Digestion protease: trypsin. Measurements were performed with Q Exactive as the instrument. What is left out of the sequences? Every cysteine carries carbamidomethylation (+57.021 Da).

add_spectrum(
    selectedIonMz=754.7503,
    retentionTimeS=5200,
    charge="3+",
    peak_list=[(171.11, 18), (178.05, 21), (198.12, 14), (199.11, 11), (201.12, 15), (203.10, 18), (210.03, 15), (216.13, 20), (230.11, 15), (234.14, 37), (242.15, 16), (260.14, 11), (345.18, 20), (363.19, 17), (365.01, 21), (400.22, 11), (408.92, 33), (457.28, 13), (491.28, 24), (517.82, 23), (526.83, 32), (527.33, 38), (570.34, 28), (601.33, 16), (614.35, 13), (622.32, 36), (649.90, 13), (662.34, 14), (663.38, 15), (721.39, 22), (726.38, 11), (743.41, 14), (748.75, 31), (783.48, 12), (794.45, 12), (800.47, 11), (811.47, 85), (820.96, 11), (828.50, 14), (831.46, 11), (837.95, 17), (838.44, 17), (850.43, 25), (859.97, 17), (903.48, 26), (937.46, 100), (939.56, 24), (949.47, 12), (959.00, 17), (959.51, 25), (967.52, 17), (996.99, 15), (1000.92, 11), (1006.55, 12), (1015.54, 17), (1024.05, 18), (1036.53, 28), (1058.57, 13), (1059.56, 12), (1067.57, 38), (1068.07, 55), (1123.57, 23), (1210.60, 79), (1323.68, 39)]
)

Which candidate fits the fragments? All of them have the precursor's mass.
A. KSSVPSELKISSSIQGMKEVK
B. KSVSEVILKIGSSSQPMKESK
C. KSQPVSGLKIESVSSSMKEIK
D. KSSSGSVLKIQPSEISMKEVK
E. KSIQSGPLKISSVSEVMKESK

The peptide is KSIQSGPLKISSVSEVMKESK (E). The counts of b and y ions that match are 4 for A, 9 for B, 4 for C, 5 for D and 27 for E.

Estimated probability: 99%
Annotation: 198.12 b2-H2O+, 199.11 b2-NH3+, 201.12 SI internal, 216.13 b2+, 234.14 y2+, 242.15 IQ internal, 260.14 MK internal, 345.18 y3-H2O+, 363.19 y3+, 457.28 b4+, 491.28 y4+, 517.82 b10-H2O++, 526.83 b10++, 570.34 b11++, 601.33 b6+, 622.32 y5+, 662.34 y12++, 721.39 y6+, 748.75 p-H2O+++, 811.47 b8+, 820.96 b16++, 831.46 y15++, 850.43 y7+, 859.97 y16++, 903.48 y17++, 937.46 y8+, 939.56 b9+, 959.00 y18-NH3++, 959.51 y18-NH3++ iso1, 967.52 y18++, 1006.55 b19-NH3++, 1015.54 y19-NH3++, 1024.05 y19++, 1036.53 y9+, 1058.57 b20++, 1067.57 y20++, 1068.07 y20++ iso1, 1123.57 y10+, 1210.60 y11+, 1323.68 y12+